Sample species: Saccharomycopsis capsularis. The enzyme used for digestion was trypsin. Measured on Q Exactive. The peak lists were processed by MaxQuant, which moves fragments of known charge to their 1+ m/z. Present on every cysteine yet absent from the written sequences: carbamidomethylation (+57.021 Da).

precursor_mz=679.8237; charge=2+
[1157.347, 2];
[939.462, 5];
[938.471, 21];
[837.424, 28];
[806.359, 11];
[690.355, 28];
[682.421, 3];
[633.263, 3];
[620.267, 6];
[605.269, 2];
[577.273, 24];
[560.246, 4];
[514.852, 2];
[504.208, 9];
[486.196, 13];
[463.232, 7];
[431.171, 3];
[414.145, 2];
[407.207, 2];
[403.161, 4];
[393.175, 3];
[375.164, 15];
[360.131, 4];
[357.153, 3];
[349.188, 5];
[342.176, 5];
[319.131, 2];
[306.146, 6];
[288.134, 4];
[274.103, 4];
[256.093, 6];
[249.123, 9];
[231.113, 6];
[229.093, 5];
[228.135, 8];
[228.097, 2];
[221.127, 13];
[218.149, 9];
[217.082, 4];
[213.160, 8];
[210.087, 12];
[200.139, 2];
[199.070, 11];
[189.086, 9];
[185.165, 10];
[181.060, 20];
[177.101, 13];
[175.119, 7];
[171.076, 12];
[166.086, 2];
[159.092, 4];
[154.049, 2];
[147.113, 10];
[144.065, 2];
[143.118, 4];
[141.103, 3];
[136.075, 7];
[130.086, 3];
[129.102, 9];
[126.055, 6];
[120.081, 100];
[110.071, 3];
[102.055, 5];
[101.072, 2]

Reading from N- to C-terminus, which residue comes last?
K = lysine.

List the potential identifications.
ESGFTFINNMAK (very high)

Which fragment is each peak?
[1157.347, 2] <none>;
[939.462, 5] <none>;
[938.471, 21] <y8>;
[837.424, 28] <y7>;
[806.359, 11] <none>;
[690.355, 28] <y6>;
[682.421, 3] <none>;
[633.263, 3] <none>;
[620.267, 6] <none>;
[605.269, 2] <none>;
[577.273, 24] <y5>;
[560.246, 4] <y5-NH3>;
[514.852, 2] <none>;
[504.208, 9] <b5-H2O>;
[486.196, 13] <none>;
[463.232, 7] <y4>;
[431.171, 3] <NNMA internal>;
[414.145, 2] <none>;
[407.207, 2] <none>;
[403.161, 4] <b4-H2O>;
[393.175, 3] <SGFT internal>;
[375.164, 15] <none>;
[360.131, 4] <NNM internal>;
[357.153, 3] <none>;
[349.188, 5] <y3>;
[342.176, 5] <INN internal>;
[319.131, 2] <none>;
[306.146, 6] <none>;
[288.134, 4] <none>;
[274.103, 4] <b3>;
[256.093, 6] <b3-H2O>;
[249.123, 9] <FT internal>;
[231.113, 6] <FT-H2O internal>;
[229.093, 5] <NN internal>;
[228.135, 8] <IN internal>;
[228.097, 2] <none>;
[221.127, 13] <FT-CO internal>;
[218.149, 9] <y2>;
[217.082, 4] <b2>;
[213.160, 8] <none>;
[210.087, 12] <none>;
[200.139, 2] <y2-H2O>;
[199.070, 11] <b2-H2O>;
[189.086, 9] <a2>;
[185.165, 10] <none>;
[181.060, 20] <none>;
[177.101, 13] <none>;
[175.119, 7] <none>;
[171.076, 12] <none>;
[166.086, 2] <none>;
[159.092, 4] <none>;
[154.049, 2] <none>;
[147.113, 10] <y1>;
[144.065, 2] <none>;
[143.118, 4] <none>;
[141.103, 3] <none>;
[136.075, 7] <none>;
[130.086, 3] <y1-NH3>;
[129.102, 9] <y1-H2O>;
[126.055, 6] <none>;
[120.081, 100] <F immonium>;
[110.071, 3] <none>;
[102.055, 5] <a1>;
[101.072, 2] <none>

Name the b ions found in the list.
b2 and b3.

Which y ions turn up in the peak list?
y1, y2, y3, y4, y5, y6, y7 and y8.